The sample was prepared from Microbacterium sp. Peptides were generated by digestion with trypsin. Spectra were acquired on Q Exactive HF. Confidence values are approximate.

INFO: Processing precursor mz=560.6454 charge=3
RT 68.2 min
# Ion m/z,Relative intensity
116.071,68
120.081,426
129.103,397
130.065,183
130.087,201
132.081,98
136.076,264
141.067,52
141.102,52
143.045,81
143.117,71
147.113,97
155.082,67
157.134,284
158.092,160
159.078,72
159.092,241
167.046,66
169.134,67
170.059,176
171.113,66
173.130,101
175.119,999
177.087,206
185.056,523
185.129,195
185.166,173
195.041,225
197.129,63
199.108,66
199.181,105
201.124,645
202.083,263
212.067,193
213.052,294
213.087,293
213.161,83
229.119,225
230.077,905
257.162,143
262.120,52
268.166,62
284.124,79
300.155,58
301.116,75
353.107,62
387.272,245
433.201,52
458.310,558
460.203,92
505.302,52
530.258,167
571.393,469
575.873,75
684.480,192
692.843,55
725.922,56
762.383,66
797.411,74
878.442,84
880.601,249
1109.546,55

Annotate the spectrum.
175.119 y1; 387.272 y3; 458.310 y4; 571.393 y5; 684.480 y6; 880.601 y8; 575.873 y10(2+); 725.922 y13(2+); 230.077 b2; 301.116 b3; 1109.546 b10; 158.092 y1-17; 257.162 y2-17; 212.067 b2-18; 213.052 b2-17; 202.083 a2; 157.134 internal LA-28; 169.134 internal PV-28; 185.129 internal LA; 185.166 internal VL-28; 197.129 internal PV; 213.161 internal VL

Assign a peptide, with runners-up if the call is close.
DNANDNRPVLLAIVR (0.99)